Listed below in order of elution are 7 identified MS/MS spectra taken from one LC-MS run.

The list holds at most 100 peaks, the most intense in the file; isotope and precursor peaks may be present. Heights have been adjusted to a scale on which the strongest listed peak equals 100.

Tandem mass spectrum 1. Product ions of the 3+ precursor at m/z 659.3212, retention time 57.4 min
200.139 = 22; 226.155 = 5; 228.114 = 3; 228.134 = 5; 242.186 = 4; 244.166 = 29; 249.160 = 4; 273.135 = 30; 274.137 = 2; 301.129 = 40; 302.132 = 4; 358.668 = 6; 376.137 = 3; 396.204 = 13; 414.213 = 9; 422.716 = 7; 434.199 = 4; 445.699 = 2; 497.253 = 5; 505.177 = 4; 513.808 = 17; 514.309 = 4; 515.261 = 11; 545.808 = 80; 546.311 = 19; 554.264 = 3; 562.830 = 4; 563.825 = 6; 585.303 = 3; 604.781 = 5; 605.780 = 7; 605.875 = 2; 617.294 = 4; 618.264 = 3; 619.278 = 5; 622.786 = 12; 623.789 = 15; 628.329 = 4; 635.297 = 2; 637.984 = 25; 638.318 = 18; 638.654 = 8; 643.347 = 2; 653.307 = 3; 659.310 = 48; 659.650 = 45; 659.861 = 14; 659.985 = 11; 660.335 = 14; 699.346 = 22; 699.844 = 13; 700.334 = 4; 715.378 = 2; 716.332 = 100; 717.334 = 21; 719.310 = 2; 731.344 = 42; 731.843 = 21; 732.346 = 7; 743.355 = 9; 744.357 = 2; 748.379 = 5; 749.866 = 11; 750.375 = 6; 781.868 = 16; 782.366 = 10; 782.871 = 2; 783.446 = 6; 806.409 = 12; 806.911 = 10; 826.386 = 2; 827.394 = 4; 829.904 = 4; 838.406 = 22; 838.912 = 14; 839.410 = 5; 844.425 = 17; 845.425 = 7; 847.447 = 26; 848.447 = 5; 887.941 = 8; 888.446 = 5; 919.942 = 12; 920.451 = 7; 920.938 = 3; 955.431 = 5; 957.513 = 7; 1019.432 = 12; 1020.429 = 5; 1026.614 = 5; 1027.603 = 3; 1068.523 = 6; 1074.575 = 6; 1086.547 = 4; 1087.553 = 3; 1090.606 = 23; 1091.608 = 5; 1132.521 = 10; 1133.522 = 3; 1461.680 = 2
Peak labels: 226.155 is internal KP, 242.186 is internal LK, 273.135 is a2, 274.137 is a2 13C, 301.129 is b2, 302.132 is b2 13C, 358.668 is y7^2, 376.137 is internal PMM(ox), 396.204 is b3-H2O, 414.213 is b3, 422.716 is y8^2, 434.199 is y4, 445.699 is b7^2, 497.253 is b4-H2O, 505.177 is internal PMM(ox)E, 515.261 is b4, 617.294 is y11^2, 618.264 is internal PMM(ox)EL, 619.278 is y6, 637.984 is parent-CH4SO^3, 638.318 is parent-CH4SO^3 13C, 638.654 is parent-CH4SO^3 13C2, 653.307 is parent-H2O^3, 699.346 is y13-CH4SO^2, 699.844 is y13-CH4SO^2 13C, 716.332 is y7, 717.334 is y7 13C, 731.344 is y13^2, 731.843 is y13^2 13C, 732.346 is y13^2 13C2, 743.355 is b6, 744.357 is b6 13C, 749.866 is y14-CH4SO^2, 781.868 is y14^2, 782.366 is y14^2 13C, 782.871 is y14^2 13C2, 806.409 is y15-CH4SO^2, 806.911 is y15-CH4SO^2 13C, 826.386 is b7-CH4SO, 827.394 is y8-NH3, 829.904 is y15-NH3^2, 838.406 is y15^2, 838.912 is y15^2 13C, 839.410 is y15^2 13C2, 844.425 is y8, 845.425 is y8 13C, 887.941 is y16-CH4SO^2, 888.446 is y16-CH4SO^2 13C, 919.942 is y16^2, 920.451 is y16^2 13C, 955.431 is b8-CH4SO, 957.513 is y9, 1019.432 is b8, 1020.429 is b8 13C, 1068.523 is b9-CH4SO, 1086.547 is y10, 1087.553 is y10 13C, 1132.521 is b9, 1133.522 is b9 13C, 1461.680 is y13
Best candidate: HYITPMM(ox)ELKPNAGSDR, 98%

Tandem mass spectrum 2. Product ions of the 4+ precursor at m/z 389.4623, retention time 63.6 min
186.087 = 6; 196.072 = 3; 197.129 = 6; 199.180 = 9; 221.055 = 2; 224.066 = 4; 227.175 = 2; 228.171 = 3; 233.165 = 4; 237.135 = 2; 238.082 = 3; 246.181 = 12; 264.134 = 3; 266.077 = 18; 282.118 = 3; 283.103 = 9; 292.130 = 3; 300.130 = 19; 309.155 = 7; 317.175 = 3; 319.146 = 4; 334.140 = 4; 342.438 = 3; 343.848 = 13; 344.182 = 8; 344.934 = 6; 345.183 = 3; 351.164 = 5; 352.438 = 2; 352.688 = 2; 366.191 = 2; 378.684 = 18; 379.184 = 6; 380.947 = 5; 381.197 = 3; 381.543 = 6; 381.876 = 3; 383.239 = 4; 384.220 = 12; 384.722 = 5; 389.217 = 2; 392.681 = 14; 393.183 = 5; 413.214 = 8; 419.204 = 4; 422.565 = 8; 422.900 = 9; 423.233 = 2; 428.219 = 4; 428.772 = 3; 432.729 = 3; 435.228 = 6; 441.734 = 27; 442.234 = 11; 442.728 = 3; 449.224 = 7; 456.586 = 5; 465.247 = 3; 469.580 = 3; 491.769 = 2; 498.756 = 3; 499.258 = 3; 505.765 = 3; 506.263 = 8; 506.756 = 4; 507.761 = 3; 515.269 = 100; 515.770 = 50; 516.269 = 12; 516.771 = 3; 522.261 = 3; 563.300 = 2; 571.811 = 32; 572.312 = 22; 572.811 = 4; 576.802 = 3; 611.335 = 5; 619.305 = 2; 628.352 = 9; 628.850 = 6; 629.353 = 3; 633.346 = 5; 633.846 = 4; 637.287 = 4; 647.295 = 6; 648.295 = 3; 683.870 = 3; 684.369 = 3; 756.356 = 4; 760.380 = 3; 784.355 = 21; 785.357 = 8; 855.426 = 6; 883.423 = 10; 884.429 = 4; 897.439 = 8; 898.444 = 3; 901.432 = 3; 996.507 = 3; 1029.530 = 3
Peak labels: 186.087 is internal GQ, 199.180 is internal LL-CO, 227.175 is internal LL, 228.171 is y2-H2O, 237.135 is internal HV, 246.181 is y2, 282.118 is b3-H2O, 283.103 is b3-NH3, 300.130 is b3, 343.848 is y8^3, 344.182 is y8^3 13C, 381.543 is y9^3, 381.876 is y9^3 13C, 383.239 is y3, 384.220 is y6^2, 384.722 is y6^2 13C, 413.214 is b4, 419.204 is internal FDR, 432.729 is y7-H2O^2, 441.734 is y7^2, 442.234 is y7^2 13C, 506.263 is y8-H2O^2, 506.756 is y8-NH3^2, 515.269 is y8^2, 515.770 is y8^2 13C, 516.269 is y8^2 13C2, 516.771 is y8^2 13C3, 522.261 is internal RPMH, 563.300 is y9-NH3^2, 571.811 is y9^2, 572.312 is y9^2 13C, 572.811 is y9^2 13C2, 611.335 is y5, 628.352 is y10^2, 628.850 is y10^2 13C, 629.353 is y10^2 13C2, 683.870 is y11-NH3^2, 684.369 is y11-NH3^2 13C, 1029.530 is y8
Best candidate: NGQLLFDRPMHVK, 99%

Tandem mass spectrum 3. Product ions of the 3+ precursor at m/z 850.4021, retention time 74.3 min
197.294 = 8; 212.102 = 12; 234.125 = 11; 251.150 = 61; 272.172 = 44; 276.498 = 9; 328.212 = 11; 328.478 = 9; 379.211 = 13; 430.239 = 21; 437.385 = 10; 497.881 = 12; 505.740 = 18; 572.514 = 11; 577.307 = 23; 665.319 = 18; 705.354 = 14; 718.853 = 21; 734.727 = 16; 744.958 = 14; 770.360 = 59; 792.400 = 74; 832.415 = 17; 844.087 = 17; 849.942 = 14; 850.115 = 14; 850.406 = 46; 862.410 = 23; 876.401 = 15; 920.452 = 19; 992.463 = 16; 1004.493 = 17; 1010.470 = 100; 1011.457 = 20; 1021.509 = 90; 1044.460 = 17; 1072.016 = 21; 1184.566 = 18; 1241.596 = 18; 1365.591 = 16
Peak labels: 212.102 is internal PN, 272.172 is y2, 430.239 is y4, 505.740 is b9^2, 577.307 is y5, 770.360 is y14^2, 792.400 is y7, 920.452 is y8, 992.463 is b9-H2O, 1004.493 is y9-NH3, 1010.470 is b9, 1021.509 is y9, 1184.566 is y10, 1241.596 is y11
Best candidate: GYRPSFSNTPNSGYTQSQFSAPR, 90%

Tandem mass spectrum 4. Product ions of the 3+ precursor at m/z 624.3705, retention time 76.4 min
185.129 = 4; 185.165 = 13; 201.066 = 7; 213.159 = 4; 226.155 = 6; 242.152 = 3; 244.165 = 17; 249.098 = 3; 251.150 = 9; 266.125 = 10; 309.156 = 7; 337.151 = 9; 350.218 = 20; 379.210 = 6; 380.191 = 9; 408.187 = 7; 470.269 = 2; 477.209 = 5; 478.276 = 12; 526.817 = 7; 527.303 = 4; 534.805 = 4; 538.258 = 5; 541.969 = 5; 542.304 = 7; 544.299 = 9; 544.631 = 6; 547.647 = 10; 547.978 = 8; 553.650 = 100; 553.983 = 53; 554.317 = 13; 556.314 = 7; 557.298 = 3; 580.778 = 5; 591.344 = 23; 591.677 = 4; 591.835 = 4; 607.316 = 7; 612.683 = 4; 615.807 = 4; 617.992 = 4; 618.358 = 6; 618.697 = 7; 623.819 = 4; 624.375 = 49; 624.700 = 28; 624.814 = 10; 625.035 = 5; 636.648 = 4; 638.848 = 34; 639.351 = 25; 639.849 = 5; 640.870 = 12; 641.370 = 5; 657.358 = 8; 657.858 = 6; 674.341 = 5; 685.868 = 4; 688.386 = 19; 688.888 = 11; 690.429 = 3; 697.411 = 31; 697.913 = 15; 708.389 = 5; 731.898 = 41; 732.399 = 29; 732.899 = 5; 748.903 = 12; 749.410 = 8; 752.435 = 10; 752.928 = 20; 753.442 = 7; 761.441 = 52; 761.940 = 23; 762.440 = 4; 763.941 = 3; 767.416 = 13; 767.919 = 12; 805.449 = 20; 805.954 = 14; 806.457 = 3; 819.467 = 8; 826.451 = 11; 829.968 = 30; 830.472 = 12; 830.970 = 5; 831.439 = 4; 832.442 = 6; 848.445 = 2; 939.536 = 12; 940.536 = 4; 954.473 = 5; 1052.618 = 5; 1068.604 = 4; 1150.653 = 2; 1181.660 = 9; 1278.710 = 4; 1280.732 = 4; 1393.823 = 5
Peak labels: 185.165 is a2, 213.159 is b2, 226.155 is y2-H2O, 242.152 is internal QL, 244.165 is y2, 251.150 is internal LH, 266.125 is internal HQ, 350.218 is b3, 379.210 is internal LHQ, 470.269 is y8^2, 478.276 is b4, 526.817 is y9^2, 553.650 is y14^3, 553.983 is y14^3 13C, 554.317 is y14^3 13C2, 556.314 is y5, 591.344 is y15^3, 591.677 is y15^3 13C, 618.358 is parent-H2O^3, 618.697 is parent-H2O^3 13C, 640.870 is y11^2, 641.370 is y11^2 13C, 690.429 is b6, 697.411 is y12^2, 697.913 is y12^2 13C, 752.435 is y13-H2O^2, 752.928 is y13-NH3^2, 761.441 is y13^2, 761.940 is y13^2 13C, 762.440 is y13^2 13C2, 763.941 is b13^2, 819.467 is b7, 826.451 is y7, 829.968 is y14^2, 830.472 is y14^2 13C, 830.970 is y14^2 13C2, 939.536 is y8, 940.536 is y8 13C, 1052.618 is y9, 1181.660 is y10, 1280.732 is y11, 1393.823 is y12
Best candidate: VLHQLVEIINRPNTPK, 99%

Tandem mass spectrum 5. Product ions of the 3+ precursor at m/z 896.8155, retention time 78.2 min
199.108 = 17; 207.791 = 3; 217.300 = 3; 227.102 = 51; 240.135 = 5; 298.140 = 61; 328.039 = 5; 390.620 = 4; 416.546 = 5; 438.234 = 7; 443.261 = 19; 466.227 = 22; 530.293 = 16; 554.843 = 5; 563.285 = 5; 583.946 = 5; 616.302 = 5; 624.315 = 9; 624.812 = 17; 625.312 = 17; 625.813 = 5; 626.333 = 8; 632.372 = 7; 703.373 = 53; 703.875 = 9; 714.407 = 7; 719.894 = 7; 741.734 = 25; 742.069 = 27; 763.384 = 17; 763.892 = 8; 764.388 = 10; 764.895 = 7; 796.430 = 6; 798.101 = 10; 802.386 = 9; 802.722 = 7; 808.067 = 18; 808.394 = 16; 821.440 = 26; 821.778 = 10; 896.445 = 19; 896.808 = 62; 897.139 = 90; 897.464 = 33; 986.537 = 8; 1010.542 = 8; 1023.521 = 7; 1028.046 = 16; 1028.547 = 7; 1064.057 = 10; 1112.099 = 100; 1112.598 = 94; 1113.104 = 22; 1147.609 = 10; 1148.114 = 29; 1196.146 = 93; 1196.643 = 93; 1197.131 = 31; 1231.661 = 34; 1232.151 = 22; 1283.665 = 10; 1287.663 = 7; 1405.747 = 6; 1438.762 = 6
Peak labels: 199.108 is a2, 227.102 is b2, 240.135 is internal APA, 298.140 is b3, 438.234 is a5, 443.261 is y5, 466.227 is b5, 530.293 is y6, 563.285 is b6, 616.302 is b7-H2O, 626.333 is y15^2, 703.373 is y17^2, 703.875 is y17^2 13C, 714.407 is y8, 796.430 is b17^2, 821.440 is y28^3, 821.778 is y28^3 13C, 896.808 is parent^3, 897.139 is parent^3 13C, 1010.542 is y12, 1023.521 is b23^2, 1028.046 is y23^2, 1028.547 is y23^2 13C, 1112.099 is y25^2, 1112.598 is y25^2 13C, 1113.104 is y25^2 13C2, 1147.609 is y26^2, 1196.146 is y27^2, 1196.643 is y27^2 13C, 1231.661 is y28^2, 1283.665 is b13, 1287.663 is y29-NH3^2, 1405.747 is y17
Best candidate: PEAPAPAAERPPVPGPGSGPAAALSPAAGK, 90%

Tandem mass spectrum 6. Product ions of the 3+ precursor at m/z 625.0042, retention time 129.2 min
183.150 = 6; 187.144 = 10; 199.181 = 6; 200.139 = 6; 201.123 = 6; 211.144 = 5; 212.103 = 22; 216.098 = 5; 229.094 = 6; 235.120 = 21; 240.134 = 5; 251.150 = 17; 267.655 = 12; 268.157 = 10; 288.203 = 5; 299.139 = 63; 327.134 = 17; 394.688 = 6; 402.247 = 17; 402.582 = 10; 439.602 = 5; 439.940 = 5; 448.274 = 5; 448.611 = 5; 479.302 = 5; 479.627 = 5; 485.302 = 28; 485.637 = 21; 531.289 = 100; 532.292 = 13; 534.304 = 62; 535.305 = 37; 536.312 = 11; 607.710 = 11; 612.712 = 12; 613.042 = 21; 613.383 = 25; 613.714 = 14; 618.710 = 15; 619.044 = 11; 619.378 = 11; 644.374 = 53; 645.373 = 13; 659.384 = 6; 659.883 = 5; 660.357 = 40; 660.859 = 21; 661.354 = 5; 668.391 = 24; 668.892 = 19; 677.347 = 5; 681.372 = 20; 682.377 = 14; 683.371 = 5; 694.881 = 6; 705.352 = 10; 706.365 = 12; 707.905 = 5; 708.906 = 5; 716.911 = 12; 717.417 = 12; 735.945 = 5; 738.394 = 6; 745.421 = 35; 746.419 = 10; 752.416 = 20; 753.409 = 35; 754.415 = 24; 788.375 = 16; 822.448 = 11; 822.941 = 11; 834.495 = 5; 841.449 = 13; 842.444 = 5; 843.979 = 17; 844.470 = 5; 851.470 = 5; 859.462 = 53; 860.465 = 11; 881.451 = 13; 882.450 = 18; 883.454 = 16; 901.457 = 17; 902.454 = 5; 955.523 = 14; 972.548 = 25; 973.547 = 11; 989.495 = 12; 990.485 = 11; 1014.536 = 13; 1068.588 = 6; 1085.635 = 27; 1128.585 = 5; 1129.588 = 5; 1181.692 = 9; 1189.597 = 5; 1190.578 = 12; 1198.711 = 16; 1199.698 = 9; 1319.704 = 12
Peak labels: 212.103 is internal NP, 216.098 is internal NT, 235.120 is internal PH, 251.150 is internal HL, 288.203 is y2, 299.139 is a2, 327.134 is b2, 394.688 is b6^2, 402.247 is y3, 531.289 is y4, 532.292 is y4 13C, 644.374 is y5, 645.373 is y5 13C, 659.384 is y11-H2O^2, 659.883 is y11-H2O^2 13C, 668.391 is y11^2, 668.892 is y11^2 13C, 707.905 is y12-H2O^2, 716.911 is y12^2, 717.417 is y12^2 13C, 745.421 is y6, 746.419 is y6 13C, 788.375 is b6, 841.449 is y7-H2O, 859.462 is y7, 860.465 is y7 13C, 901.457 is b7, 902.454 is b7 13C, 955.523 is y8-NH3, 972.548 is y8, 973.547 is y8 13C, 1014.536 is b8, 1085.635 is y9, 1128.585 is b9, 1129.588 is b9 13C, 1181.692 is y10-NH3, 1198.711 is y10
Best candidate: YYNPHLLLNTLENLR, 99%

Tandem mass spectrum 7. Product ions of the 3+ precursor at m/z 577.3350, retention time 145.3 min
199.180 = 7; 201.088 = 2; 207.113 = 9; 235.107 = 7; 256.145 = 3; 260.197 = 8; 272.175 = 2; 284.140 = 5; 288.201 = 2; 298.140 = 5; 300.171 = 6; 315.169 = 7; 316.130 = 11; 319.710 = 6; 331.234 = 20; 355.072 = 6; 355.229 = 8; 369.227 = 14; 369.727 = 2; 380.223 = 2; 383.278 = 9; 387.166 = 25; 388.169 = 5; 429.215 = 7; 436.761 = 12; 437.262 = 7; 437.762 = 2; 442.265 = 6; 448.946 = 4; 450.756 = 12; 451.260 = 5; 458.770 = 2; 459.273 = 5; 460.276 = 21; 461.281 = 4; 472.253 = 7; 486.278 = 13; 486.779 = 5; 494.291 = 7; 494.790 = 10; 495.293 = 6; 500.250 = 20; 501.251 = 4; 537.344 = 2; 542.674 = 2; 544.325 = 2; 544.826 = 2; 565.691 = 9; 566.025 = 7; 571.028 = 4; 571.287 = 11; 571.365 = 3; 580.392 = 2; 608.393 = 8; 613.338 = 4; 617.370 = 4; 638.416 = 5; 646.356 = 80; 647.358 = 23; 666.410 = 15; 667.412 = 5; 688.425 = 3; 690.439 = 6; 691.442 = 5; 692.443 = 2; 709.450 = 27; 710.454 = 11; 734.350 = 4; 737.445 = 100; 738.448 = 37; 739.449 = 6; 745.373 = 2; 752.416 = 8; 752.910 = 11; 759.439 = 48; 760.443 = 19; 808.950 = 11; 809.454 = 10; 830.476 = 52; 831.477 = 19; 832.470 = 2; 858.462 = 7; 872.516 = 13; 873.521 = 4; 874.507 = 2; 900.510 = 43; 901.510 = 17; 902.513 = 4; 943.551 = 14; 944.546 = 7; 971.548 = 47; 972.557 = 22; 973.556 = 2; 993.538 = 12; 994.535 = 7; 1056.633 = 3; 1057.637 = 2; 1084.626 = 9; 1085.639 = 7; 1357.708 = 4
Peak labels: 199.180 is a2, 201.088 is internal EA, 207.113 is internal AY-CO, 235.107 is internal AY, 256.145 is internal PW-CO, 260.197 is y2, 272.175 is internal IW-CO, 284.140 is internal PW, 300.171 is internal IW, 315.169 is y5-NH3^2, 316.130 is internal WE, 331.234 is y3, 369.227 is b6^2, 369.727 is b6^2 13C, 380.223 is y6^2, 383.278 is b3, 387.166 is internal WEA, 388.169 is internal WEA 13C, 429.215 is internal IWE, 442.265 is y4-H2O, 450.756 is b7^2, 451.260 is b7^2 13C, 460.276 is y4, 461.281 is y4 13C, 486.278 is b8^2, 486.779 is b8^2 13C, 500.250 is internal AIWE, 501.251 is internal AIWE 13C, 638.416 is a5, 646.356 is y5, 647.358 is y5 13C, 666.410 is b5, 667.412 is b5 13C, 709.450 is a6, 710.454 is a6 13C, 737.445 is b6, 738.448 is b6 13C, 739.449 is b6 13C2, 752.416 is y12^2, 759.439 is y6, 760.443 is y6 13C, 808.950 is y13^2, 809.454 is y13^2 13C, 830.476 is y7, 831.477 is y7 13C, 872.516 is a7, 873.521 is a7 13C, 900.510 is b7, 901.510 is b7 13C, 902.513 is b7 13C2, 943.551 is a8, 944.546 is a8 13C, 971.548 is b8, 972.557 is b8 13C, 973.556 is b8 13C2, 993.538 is y8, 994.535 is y8 13C, 1056.633 is a9, 1057.637 is a9 13C, 1084.626 is b9
Best candidate: ILRPWAYAIWEAIK, 99%

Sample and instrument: The biological source of the sample is Homo sapiens. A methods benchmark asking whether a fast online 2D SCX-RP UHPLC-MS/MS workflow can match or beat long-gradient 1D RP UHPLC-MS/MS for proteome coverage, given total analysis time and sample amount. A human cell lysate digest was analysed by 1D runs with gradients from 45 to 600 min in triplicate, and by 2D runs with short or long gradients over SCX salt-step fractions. Conditions of this sample: run type: fraction series; material: cell lysate tryptic digest; method: 2D SCX-RP UHPLC-MS/MS, long gradients; fraction: SCX 500 mM salt step. These are HCD spectra.